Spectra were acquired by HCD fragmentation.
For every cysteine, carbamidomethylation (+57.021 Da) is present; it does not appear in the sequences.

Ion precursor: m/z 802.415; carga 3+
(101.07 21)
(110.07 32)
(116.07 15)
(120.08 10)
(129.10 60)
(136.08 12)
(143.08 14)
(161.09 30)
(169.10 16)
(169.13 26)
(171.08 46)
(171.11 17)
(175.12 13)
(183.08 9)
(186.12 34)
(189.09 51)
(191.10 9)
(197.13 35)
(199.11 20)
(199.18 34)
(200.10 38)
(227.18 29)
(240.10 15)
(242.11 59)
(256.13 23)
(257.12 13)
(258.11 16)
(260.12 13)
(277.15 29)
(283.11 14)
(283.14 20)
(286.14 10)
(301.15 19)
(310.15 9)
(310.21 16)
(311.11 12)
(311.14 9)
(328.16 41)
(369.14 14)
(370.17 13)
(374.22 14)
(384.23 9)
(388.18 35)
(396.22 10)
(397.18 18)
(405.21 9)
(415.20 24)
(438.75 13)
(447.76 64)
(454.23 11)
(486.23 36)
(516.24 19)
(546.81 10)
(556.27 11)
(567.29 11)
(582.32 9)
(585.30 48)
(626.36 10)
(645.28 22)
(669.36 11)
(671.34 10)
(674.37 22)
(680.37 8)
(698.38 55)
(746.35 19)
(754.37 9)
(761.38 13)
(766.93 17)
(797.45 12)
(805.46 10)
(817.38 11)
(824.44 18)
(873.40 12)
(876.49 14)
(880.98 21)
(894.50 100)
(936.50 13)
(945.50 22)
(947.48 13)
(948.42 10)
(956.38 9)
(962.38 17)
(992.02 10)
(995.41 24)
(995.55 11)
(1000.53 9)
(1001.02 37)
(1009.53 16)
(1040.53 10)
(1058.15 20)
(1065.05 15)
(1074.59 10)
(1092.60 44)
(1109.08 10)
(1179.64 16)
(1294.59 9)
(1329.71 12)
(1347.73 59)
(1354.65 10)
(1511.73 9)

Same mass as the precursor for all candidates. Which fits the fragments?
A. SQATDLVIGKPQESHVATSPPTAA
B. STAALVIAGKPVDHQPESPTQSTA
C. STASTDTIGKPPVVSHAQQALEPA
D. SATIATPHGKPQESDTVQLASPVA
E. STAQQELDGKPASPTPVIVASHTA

Choice E (STAQQELDGKPASPTPVIVASHTA). Match counts for b and y ions: 3 for A, 5 for B, 3 for C, 3 for D and 28 for E.

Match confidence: very high, 99%
Peaks accounted for: imm. Q 101.07, imm. H 110.07, a2 161.09, internal-PA 169.10, internal-PV-CO 169.13, b2-H2O 171.08, internal-VA 171.11, internal-GK 186.12, b2 189.09, y2 191.10, internal-PV 197.13, internal-PT 199.11, internal-AQ 200.10, internal-QE-H2O 240.10, b3-H2O 242.11, internal-PAS 256.13, internal-QQ 257.12, internal-QE 258.11, b3 260.12, internal-TAQ-H2O 283.14, internal-LDG 286.14, internal-TAQ 301.15, y3-H2O 310.15, internal-PVI 310.21, y3 328.16, b4-H2O 370.17, b4 388.18, y4-H2O 397.18, y4 415.20, y9-H2O(2+) 438.75, y9(2+) 447.76, internal-PASPT 454.23, y5 486.23, b5 516.24, y11(2+) 546.81, y6-H2O 567.29, y6 585.30, b6 645.28, y14(2+) 674.37, y7-H2O 680.37, y7 698.38, y16(2+) 766.93, y8 797.45, y17(2+) 824.44, b8 873.40, y9-H2O 876.49, y18(2+) 880.98, y9 894.50, y19-H2O(2+) 936.50, y19(2+) 945.50, y10 995.55, y20-H2O(2+) 1000.53, y20-NH3(2+) 1001.02, y20(2+) 1009.53, y21-NH3(2+) 1065.05, y11-H2O 1074.59, y11 1092.60, y22(2+) 1109.08, y12 1179.64, y14-H2O 1329.71, y14 1347.73, b15 1511.73